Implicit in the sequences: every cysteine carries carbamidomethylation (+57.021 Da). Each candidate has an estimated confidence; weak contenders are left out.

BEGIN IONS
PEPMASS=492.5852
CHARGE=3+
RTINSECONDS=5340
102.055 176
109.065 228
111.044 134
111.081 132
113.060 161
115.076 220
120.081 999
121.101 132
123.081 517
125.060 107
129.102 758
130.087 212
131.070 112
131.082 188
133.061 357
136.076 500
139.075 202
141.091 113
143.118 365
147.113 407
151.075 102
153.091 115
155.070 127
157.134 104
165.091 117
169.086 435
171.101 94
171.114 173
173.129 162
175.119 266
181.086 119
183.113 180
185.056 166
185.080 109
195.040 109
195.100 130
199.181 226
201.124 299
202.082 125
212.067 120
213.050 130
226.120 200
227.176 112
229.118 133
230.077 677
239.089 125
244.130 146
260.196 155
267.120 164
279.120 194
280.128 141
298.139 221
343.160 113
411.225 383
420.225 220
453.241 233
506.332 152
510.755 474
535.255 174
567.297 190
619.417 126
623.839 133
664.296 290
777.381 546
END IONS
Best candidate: DNLIDKLEDCIK
P(correct): 99%
Theoretical neutral mass: 1474.7337 Da; Precursor mass error: +0.0 ppm; Cleavages seen: 10 of 11; Protein's organism: Giardia intestinalis; Neutral mass: 1474.734 Da; Residues whose order the peaks leave open: D1-N2
Matched peaks:
102.06,imm E
129.10,y1-18
130.09,y1-17
147.11,y1
202.08,a2
212.07,b2-18
213.05,b2-17
230.08,b2
260.20,y2
343.16,b3
420.23,y3
453.24,y7(2+)
510.76,y8(2+)
535.26,y4
567.30,y9(2+)
623.84,y10(2+)
664.30,y5
777.38,y6

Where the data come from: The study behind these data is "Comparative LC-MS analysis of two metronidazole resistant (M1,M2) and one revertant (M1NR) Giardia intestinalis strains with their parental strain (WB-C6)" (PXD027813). Organism(s): Giardia lamblia ATCC 50803. Peptides were produced with trypsin as the protease. Fragment spectra were generated by HCD and measured on Q Exactive Plus.